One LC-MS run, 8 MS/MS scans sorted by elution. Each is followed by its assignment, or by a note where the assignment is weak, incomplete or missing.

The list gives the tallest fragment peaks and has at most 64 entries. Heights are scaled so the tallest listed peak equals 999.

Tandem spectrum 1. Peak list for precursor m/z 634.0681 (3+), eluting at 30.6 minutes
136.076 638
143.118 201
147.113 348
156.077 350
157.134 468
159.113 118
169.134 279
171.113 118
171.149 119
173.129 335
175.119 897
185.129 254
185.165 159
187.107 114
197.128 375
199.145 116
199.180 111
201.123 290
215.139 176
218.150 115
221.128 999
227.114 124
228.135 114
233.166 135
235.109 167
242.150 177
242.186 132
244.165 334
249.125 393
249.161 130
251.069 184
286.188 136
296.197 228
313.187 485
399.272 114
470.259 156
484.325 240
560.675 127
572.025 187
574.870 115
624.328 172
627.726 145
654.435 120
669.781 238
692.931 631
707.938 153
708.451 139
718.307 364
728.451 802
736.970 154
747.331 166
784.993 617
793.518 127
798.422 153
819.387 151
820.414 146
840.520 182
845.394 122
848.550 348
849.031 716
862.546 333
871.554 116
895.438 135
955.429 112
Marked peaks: 175.12 = y1 | 484.33 = y4 | 574.87 = y11^2 | 736.97 = y14^2 | 793.52 = y15^2 | 572.03 = y16^3 | 185.13 = b2 | 313.19 = b3 | 707.94 = b14^2 | 862.55 = b17^2 | 692.93 = y13-NH3^2 | 728.45 = y14-NH3^2 | 784.99 = y15-NH3^2 | 849.03 = y16-NH3^2 | 157.13 = a2 | 627.73 = precursor-NH3^3 | 228.14 = VAG internal | 242.15 = GAL internal
Top candidate: ALQIAPRPVAGALRPIVR isolated at M+2
Probability: 0.75
Not ruled out: none in contention

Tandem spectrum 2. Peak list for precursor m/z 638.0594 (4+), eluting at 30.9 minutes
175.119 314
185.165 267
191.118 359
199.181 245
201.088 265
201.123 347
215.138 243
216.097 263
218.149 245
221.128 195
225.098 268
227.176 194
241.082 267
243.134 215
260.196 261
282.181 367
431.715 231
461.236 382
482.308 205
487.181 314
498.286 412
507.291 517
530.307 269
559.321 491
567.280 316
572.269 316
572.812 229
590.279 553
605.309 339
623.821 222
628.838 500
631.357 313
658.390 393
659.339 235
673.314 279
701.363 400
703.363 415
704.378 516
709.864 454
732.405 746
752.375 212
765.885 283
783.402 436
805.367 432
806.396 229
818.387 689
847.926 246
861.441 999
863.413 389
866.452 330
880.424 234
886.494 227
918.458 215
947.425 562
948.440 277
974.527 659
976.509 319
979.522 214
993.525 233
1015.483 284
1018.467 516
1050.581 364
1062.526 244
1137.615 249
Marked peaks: 218.15 = y2 | 461.24 = y4 | 590.28 = y5 | 703.36 = y6 | 818.39 = y7 | 947.43 = y8 | 1018.47 = y9 | 507.29 = b9^2 | 572.81 = b10^2 | 701.36 = b12^2 | 765.89 = b13^2 | 201.12 = y2-NH3 | 572.27 = y5-H2O | 498.29 = b9-H2O^2
Top candidate: RKLEGTINTMQEEAEDLENEAK isolated at M+1
Probability: 0.90
Not ruled out: none in contention
Intensity explained: 26% | Residues the ladder does not order: R1-T9, Q11-E12, N19-E20, A21-K22

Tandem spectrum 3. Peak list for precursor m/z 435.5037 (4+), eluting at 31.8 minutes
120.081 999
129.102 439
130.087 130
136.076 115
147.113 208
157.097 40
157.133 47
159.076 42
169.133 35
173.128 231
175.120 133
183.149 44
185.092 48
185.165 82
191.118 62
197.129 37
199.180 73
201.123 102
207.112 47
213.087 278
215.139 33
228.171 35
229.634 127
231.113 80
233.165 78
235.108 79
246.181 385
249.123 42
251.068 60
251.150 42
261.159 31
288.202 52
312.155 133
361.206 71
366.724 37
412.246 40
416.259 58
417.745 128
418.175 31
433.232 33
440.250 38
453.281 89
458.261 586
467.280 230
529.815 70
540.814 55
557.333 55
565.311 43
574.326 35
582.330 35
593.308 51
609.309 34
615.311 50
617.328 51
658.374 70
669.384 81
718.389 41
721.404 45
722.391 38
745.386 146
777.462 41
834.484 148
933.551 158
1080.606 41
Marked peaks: 147.11 = y1 | 246.18 = y2 | 361.21 = y3 | 458.26 = y4 | 229.63 = y4^2 | 557.33 = y5 | 658.37 = y6 | 565.31 = b5 | 777.46 = b7 | 834.48 = b8 | 417.75 = b8^2 | 933.55 = b9 | 467.28 = b9^2 | 540.81 = b10^2 | 129.10 = y1-H2O | 130.09 = y1-NH3 | 228.17 = y2-H2O | 440.25 = y4-H2O | 582.33 = b11-H2O^2 | 157.10 = VG internal | 169.13 = VP-CO internal | 173.13 = TV-CO internal | 185.09 = PD-CO internal | 197.13 = VP internal | 201.12 = TV internal | 213.09 = PD internal | 231.11 = FT-H2O internal | 249.12 = FT internal | 312.16 = VPD internal | 120.08 = immonium F
Top candidate: LKGHEIVGVFTVPDVK isolated at M+1
Probability: 0.99
Not ruled out: none in contention
Intensity explained: 72% | Residues the ladder does not order: L1-E5, I6-V7

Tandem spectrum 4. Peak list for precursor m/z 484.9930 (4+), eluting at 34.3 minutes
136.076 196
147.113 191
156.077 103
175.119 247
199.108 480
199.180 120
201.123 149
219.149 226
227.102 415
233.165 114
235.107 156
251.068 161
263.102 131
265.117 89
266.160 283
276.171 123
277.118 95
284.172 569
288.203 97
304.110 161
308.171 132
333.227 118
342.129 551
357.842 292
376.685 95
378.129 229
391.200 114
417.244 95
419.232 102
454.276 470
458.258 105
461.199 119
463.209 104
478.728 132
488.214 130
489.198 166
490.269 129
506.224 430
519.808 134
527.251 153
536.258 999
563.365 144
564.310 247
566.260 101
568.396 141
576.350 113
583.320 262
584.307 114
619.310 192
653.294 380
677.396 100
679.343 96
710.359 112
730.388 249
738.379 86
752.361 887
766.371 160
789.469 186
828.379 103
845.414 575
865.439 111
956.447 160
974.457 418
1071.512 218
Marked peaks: 147.11 = y1 | 284.17 = y2 | 454.28 = y4 | 583.32 = y5 | 730.39 = y6 | 845.41 = y7 | 974.46 = y8 | 1071.51 = y9 | 536.26 = y9^2 | 357.84 = y9^3 | 490.27 = b4 | 752.36 = b6 | 376.69 = b6^2 | 865.44 = b7 | 266.16 = y2-H2O | 956.45 = y8-H2O | 478.73 = y8-H2O^2 | 527.25 = y9-H2O^2 | 219.15 = a2 | 199.11 = PE-CO internal | 227.10 = PE internal | 235.11 = DF-CO internal | 263.10 = DF internal | 276.17 = FK internal | 277.12 = FE internal | 308.17 = GIH internal | 342.13 = PED internal | 378.13 = DFD internal | 391.20 = FKD internal | 489.20 = PEDF internal | 506.22 = KDFD internal
Top candidate: VFKDFDIPEDFEGIHK isolated at M+1
Probability: 0.99
Not ruled out: none in contention
Intensity explained: 67% | Residues the ladder does not order: V1-D4, F5-D6, G13-I14

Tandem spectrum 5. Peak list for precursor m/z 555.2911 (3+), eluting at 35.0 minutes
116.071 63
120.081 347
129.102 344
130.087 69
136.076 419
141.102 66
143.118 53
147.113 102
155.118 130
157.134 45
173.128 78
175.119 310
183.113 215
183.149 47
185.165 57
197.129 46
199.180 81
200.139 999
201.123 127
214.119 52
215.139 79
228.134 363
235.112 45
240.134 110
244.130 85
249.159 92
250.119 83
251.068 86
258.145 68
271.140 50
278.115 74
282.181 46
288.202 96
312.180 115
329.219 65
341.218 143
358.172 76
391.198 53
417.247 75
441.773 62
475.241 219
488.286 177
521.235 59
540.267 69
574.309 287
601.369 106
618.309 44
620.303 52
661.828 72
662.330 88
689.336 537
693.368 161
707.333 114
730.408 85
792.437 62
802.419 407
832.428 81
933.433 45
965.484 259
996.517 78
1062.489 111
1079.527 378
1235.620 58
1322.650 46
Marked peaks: 175.12 = y1 | 312.18 = y2 | 475.24 = y3 | 574.31 = y4 | 689.34 = y5 | 802.42 = y6 | 965.48 = y7 | 1079.53 = y8 | 540.27 = y8^2 | 1235.62 = y10 | 618.31 = y10^2 | 1322.65 = y11 | 661.83 = y11^2 | 228.13 = b2 | 341.22 = b3 | 200.14 = a2 | 173.13 = IS-CO internal | 183.11 = IS-H2O internal | 201.12 = IS internal | 214.12 = VN internal | 240.13 = ISG-H2O internal | 244.13 = SGV internal | 250.12 = NY-CO internal | 258.15 = ISG internal | 271.14 = GVN internal | 278.12 = NY internal | 358.17 = SGVN internal | 391.20 = NYL internal | 136.08 = immonium Y | 662.33 = y11^2 isotope
Top candidate: NLISGVNYLDVYHR isolated at M+1
Probability: 0.99
Not ruled out: none in contention
Intensity explained: 65% | Residues the ladder does not order: N1-L2, G5-V6

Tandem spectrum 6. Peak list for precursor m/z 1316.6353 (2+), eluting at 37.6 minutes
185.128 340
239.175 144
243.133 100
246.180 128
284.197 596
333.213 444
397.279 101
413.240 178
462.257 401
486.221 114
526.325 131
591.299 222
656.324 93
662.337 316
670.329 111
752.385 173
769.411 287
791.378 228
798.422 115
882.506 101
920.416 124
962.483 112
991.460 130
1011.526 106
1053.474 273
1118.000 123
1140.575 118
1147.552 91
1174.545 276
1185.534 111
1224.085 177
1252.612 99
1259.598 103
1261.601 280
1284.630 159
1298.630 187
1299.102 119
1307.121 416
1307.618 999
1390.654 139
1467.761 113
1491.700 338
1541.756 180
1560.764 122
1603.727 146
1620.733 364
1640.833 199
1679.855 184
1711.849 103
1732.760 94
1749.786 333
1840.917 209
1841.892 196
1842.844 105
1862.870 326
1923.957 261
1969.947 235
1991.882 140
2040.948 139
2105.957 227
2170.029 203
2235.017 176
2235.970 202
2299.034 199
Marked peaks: 246.18 = y2 | 333.21 = y3 | 462.26 = y4 | 591.30 = y5 | 662.34 = y6 | 791.38 = y7 | 920.42 = y8 | 991.46 = y9 | 1147.55 = y10 | 1261.60 = y11 | 1390.65 = y12 | 1491.70 = y13 | 1620.73 = y14 | 1749.79 = y15 | 1862.87 = y16 | 1991.88 = y17 | 2105.96 = y18 | 1053.47 = y18^2 | 2235.02 = y19 | 1118.00 = y19^2 | 1174.55 = y20^2 | 1224.09 = y21^2 | 1259.60 = y22^2 | 185.13 = b2 | 284.20 = b3 | 397.28 = b4 | 526.33 = b5 | 769.41 = b7 | 882.51 = b8 | 1011.53 = b9 | 1140.58 = b10 | 1640.83 = b14 | 1711.85 = b15 | 1840.92 = b16 | 1969.95 = b17 | 2040.95 = b18 | 2170.03 = b19 | 2299.03 = b20 | 1603.73 = y14-NH3 | 1732.76 = y15-NH3 | 752.39 = b7-NH3 | 1307.12 = precursor-H2O^2 | 1307.62 = precursor-NH3^2 | 243.13 = LE internal | 413.24 = AVLE internal | 486.22 = LENE internal
Top candidate: IAVLENELEETENRAEEAEESVK isolated at M+1
Probability: 0.99
Not ruled out: none in contention
Intensity explained: 80% | Residues the ladder does not order: V22-K23

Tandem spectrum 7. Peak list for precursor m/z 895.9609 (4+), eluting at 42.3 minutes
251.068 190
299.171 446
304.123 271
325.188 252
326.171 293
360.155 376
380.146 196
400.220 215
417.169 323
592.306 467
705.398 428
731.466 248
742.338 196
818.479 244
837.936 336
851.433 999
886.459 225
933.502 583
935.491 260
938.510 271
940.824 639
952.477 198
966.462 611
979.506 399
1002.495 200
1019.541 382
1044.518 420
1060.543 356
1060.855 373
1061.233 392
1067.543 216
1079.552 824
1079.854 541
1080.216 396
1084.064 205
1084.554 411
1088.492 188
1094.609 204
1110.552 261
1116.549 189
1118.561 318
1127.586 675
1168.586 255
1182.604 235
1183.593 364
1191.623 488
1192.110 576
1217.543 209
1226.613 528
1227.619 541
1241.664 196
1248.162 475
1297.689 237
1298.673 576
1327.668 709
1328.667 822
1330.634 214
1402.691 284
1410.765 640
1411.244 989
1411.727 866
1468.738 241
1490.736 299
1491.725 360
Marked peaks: 592.31 = y6 | 705.40 = y7 | 818.48 = y8 | 933.50 = y9 | 1019.54 = y18^2 | 1084.06 = y19^2 | 1127.59 = y20^2 | 1191.62 = y21^2 | 1248.16 = y22^2 | 1297.69 = y23^2 | 940.82 = y25^3 | 1060.54 = y28^3 | 1079.55 = y29^3 | 400.22 = b4 | 1118.56 = y20-H2O^2 | 1182.60 = y21-H2O^2 | 325.19 = b3-H2O | 326.17 = b3-NH3 | 742.34 = b7-NH3 | 360.16 = PFD internal | 380.15 = SEY internal
Top candidate: ITQGPFDPEVIQSEYSIKDQEIKDILATSASR isolated at M+2
Probability: 0.90
Not ruled out: none in contention
Intensity explained: 32% | Residues the ladder does not order: I1-Q3, P5-D7, P8-E9, Y15-K23, A27-R32

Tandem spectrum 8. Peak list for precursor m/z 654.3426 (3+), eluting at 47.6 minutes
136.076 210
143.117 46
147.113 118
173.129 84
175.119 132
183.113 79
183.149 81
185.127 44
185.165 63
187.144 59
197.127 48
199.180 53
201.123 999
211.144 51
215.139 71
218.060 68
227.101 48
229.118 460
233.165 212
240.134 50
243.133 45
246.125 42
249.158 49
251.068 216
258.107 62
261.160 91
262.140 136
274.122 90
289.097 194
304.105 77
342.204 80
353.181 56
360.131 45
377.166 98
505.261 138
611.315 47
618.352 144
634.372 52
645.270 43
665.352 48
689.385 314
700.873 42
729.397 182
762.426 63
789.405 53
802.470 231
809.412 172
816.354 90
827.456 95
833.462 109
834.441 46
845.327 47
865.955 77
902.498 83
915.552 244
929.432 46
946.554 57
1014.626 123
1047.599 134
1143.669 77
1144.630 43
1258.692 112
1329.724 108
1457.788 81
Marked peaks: 147.11 = y1 | 262.14 = y2 | 377.17 = y3 | 505.26 = y4 | 618.35 = y5 | 689.39 = y6 | 802.47 = y7 | 915.55 = y8 | 1014.63 = y9 | 1143.67 = y10 | 1258.69 = y11 | 1329.72 = y12 | 1457.79 = y14 | 729.40 = y14^2 | 809.41 = y15^2 | 865.96 = y16^2 | 229.12 = b2 | 342.20 = b3 | 816.35 = b8 | 201.12 = a2 | 185.13 = IA internal | 218.06 = C[Carbamidomethyl]G internal | 258.11 = AAD internal | 274.12 = LC[Carbamidomethyl] internal | 289.10 = C[Carbamidomethyl]GA internal
Top candidate: DILC[Carbamidomethyl]GAADEVLIALKDDK isolated at M+2
Probability: 0.99
Not ruled out: none in contention
Intensity explained: 60% | Residues the ladder does not order: D1-I2, G5-A6

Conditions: Material from Pocillopora acuta was analysed. enzyme=trypsin. Instrument: Q Exactive HF; fragmentation: HCD.